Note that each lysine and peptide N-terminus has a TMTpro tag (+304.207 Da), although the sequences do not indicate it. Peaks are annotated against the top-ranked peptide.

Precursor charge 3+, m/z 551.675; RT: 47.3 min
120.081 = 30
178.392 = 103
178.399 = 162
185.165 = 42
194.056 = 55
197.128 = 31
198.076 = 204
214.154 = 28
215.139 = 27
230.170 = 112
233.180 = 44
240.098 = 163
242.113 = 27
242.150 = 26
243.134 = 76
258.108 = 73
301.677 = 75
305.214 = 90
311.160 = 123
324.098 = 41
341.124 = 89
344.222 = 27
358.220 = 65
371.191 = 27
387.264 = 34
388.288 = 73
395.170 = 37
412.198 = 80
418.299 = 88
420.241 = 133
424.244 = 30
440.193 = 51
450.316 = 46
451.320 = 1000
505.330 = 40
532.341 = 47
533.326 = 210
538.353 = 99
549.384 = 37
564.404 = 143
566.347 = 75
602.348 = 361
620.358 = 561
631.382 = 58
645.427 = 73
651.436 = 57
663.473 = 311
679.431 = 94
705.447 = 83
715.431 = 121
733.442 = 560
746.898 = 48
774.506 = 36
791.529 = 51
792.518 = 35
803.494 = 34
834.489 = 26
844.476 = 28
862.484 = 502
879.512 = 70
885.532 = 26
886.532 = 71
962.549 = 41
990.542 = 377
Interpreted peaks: 451.320 = y1 +K; 663.473 = y3 +IV; 791.529 = y4 +Q; 420.241 = b1 +D; 533.326 = b2 +I; 620.358 = b3 +S; 733.442 = b4 +L; 862.484 = b5 +E; 990.542 = b6 +Q; 774.506 = y4-NH3; 602.348 = b3-H2O; 715.431 = b4-H2O; 844.476 = b5-H2O; 505.330 = a2; 705.447 = a4; 834.489 = a5; 962.549 = a6; 214.154 = int. QI-CO; 215.139 = int. LE-CO; 240.098 = int. EQ-H2O; 242.150 = int. QI; 243.134 = int. LE; 258.108 = int. EQ; 371.191 = int. LEQ; 305.214 = whole tag
Best hit: DISLEQIVK - 95%
Modifications: only the fixed ones; Chemical formula: C62[13C]14H131N13[15N]4O22; Calculated monoisotopic mass: 1652.0006 Da; Share of listed intensity explained: 65%; Bond coverage: 7 of 8; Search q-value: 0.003; Neutral mass: 1652.003 Da; Residues whose order the peaks leave open: I7-V8

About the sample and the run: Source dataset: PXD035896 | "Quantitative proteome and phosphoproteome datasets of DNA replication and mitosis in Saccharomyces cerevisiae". The sample under study is from Saccharomyces cerevisiae. Recorded for this sample: strain: W303; material: cells; genotype: wild type; medium: YEPD (yeast extract, peptone, glucose); method: TMT isobaric labelling. The digesting enzyme was trypsin. Method used for fragmentation: HCD.